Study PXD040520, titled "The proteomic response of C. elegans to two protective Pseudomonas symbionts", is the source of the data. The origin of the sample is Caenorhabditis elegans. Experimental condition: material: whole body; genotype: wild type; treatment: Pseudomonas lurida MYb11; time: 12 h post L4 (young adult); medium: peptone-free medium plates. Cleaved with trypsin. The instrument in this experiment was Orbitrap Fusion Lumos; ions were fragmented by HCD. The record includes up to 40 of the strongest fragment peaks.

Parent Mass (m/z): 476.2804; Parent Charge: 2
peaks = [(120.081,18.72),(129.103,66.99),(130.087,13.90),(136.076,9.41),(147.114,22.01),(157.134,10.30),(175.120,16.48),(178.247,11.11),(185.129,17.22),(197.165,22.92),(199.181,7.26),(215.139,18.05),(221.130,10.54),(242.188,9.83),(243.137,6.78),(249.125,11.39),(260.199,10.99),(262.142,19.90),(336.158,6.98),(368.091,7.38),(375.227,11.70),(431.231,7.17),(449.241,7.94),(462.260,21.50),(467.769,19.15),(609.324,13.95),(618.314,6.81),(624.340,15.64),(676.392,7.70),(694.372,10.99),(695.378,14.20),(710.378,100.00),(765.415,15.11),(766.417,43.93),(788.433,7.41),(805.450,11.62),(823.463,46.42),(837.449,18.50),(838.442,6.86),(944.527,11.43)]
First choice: KITFSLDK (confidence 99%)
Monoisotopic mass: 950.5437 Da; Intensity explained: 60%; Backbone bonds with an ion: 7 of 7; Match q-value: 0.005; Protein match: Asparagine--tRNA ligase, cytoplasmic (nars-1, Q19722); Residues: 96-103; Taxon: Caenorhabditis elegans; Precursor neutral mass: 950.546 Da; Residues the ladder does not order: none
Marked peaks: 120.08 (immonium F), 129.10 (y1-H2O), 130.09 (y1-NH3), 147.11 (y1), 215.14 (int IT), 221.13 (int TF-CO), 242.19 (b2), 249.13 (int TF), 262.14 (y2), 336.16 (int TFS), 375.23 (y3), 449.24 (int ITFS), 462.26 (y4), 467.77 (precursor-NH3++), 609.32 (y5), 710.38 (y6), 805.45 (b7), 823.46 (y7)